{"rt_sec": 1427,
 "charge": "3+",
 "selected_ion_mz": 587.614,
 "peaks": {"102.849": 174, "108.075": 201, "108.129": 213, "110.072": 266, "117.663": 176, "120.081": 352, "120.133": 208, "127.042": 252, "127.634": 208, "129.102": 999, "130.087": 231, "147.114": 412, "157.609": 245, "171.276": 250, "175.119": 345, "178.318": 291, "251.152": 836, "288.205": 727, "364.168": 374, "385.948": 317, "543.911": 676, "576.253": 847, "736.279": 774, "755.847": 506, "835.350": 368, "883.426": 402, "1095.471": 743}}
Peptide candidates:
#1 IHTGEKPYVC(+57.02)PDC(+57.02)GK (very strong)
Mods: carbamidomethylation on C10 and carbamidomethylation on C13
Formula: C75H117N21O24S2
Theoretical neutral mass: 1759.8022 Da
Bonds covered: 7 of 14
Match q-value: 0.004
Source protein: DNA-binding protein REPIN1 (REPIN1, Q9BWE0)
Observed mass: 1759.820 Da
Order not shown by the fragments: I1-H2, T3-K6, P7-Y8, P11-D12, C13-G14
Interpreted peaks:
- 147.114: y1+
- 364.168: y3+
- 576.253: y5+
- 736.279: y6+
- 835.350: y7+
- 1095.471: y9+
- 755.847: y13++
- 251.152: b2+
- 129.102: y1-H2O+
- 130.087: y1-NH3+
- 110.072: immonium H

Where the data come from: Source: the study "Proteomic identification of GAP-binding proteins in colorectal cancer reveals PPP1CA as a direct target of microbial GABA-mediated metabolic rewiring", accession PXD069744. Organism: Homo sapiens. The peptides come from proteins digested with trypsin. MS/MS on Orbitrap Fusion Lumos, fragmentation by HCD.